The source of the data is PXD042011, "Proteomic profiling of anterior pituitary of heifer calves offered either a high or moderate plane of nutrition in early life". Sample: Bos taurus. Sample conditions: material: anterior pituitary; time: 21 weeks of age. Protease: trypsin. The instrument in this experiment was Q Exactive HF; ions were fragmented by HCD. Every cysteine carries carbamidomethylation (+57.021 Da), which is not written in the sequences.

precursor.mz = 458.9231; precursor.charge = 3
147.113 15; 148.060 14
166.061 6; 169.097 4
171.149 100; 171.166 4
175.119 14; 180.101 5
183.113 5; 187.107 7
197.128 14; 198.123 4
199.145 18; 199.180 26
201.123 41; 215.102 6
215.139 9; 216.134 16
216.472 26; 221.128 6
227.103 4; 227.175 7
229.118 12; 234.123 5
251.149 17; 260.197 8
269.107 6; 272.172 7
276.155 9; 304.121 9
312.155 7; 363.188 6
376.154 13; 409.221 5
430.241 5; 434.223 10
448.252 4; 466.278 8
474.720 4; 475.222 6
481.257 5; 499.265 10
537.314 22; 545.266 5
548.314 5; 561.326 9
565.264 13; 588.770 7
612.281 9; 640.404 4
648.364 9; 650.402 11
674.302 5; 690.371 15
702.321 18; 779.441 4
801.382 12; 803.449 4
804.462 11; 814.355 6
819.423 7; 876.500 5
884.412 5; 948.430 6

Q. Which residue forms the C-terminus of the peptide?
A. Residue: lysine (K).

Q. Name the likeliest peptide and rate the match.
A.
- LHTFPELAYRK: 0.99

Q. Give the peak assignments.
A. 147.11 (y1), 251.15 (b2), 363.19 (b6++), 430.24 (y7-NH3++), 466.28 (y3), 481.26 (b4-H2O), 499.27 (b4), 537.31 (y4), 650.40 (y5), 779.44 (y6), 876.50 (y7)
Likely co-fragmented peptide: VVDLM[Oxidation]VHMASKE [z=3] - 148.06 (y1), 199.15 (b2), 276.16 (y2), 434.22 (y4), 565.26 (y5), 702.32 (y6), 948.43 (y8)